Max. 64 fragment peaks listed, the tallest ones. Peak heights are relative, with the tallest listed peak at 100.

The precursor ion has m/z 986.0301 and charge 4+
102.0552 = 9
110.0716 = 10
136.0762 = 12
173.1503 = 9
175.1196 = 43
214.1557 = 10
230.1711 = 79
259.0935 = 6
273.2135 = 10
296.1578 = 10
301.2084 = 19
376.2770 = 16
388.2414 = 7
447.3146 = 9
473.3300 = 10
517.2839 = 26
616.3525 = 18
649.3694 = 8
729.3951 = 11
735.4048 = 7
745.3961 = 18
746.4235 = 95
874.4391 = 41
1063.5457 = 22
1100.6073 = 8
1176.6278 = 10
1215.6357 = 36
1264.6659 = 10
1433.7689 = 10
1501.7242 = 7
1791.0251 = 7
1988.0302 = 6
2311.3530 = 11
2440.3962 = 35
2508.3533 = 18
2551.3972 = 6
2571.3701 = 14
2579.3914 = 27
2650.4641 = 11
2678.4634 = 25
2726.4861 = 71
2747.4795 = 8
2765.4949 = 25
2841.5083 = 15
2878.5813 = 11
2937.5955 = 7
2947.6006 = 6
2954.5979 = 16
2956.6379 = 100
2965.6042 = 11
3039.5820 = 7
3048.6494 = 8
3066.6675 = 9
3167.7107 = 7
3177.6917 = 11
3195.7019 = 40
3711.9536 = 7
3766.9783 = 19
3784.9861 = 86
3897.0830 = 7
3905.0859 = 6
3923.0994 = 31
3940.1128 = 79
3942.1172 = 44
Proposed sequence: (+229.16)-ASEVEEILDGNDEK(+229.16)YK(+229.16)AVSISTEPPTYLR (prob. 0.99)
Mods: a TMT 6/10/11-plex tag on the N-terminus, a TMT 6/10/11-plex tag on K14 and a TMT 6/10/11-plex tag on K16 | Molecular formula: C166[13C]12H285N38[15N]3O58 | Monoisotopic mass: 3940.0926 Da | Explained intensity: 66% | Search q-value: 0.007 | Stretches of unproven order: G10-D12, P25-L28
Peak labels:
- 102.0552: imm. E
- 136.0762: imm. Y
- 175.1196: y1
- 230.1711: tag ion
- 259.0935: int. EE
- 273.2135: a1
- 301.2084: b1
- 388.2414: b2
- 517.2839: b3
- 616.3525: b4
- 649.3694: y5
- 729.3951: y6-NH3
- 745.3961: b5
- 746.4235: y6
- 874.4391: b6
- 1063.5457: y9
- 1100.6073: b8
- 1176.6278: y10
- 1215.6357: b9
- 1433.7689: y13
- 1501.7242: b12
- 1791.0251: y14
- 1988.0302: b14
- 2311.3530: y16
- 2440.3962: y17
- 2508.3533: b16
- 2551.3972: a17
- 2579.3914: b17
- 2650.4641: a18
- 2678.4634: b18
- 2726.4861: y20
- 2747.4795: b19-H2O
- 2765.4949: b19
- 2841.5083: y21
- 2878.5813: b20
- 2937.5955: y22-NH3
- 2947.6006: b21-H2O
- 2954.5979: y22
- 2965.6042: b21
- 3048.6494: b22-H2O
- 3066.6675: b22
- 3167.7107: a23
- 3177.6917: b23-H2O
- 3195.7019: b23
- 3766.9783: b28

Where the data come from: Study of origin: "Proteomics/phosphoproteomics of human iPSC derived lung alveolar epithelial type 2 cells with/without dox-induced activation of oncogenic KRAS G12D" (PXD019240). The sample was obtained from Homo sapiens. Sample details: strain: iPSC line with NKX2-1 GFP and SFTPC tdTomato reporters; material: iPSC-derived alveolar epithelial type 2 cells; genotype: doxycycline-inducible KRAS G12D in AAVS1; extract: whole proteome; tmt mix: doxycycline vs vehicle. Protease for the digest: trypsin. Instrument used: Q Exactive HF-X. Processing: isotope clusters collapsed and converted to charge 1; other peaks left as measured.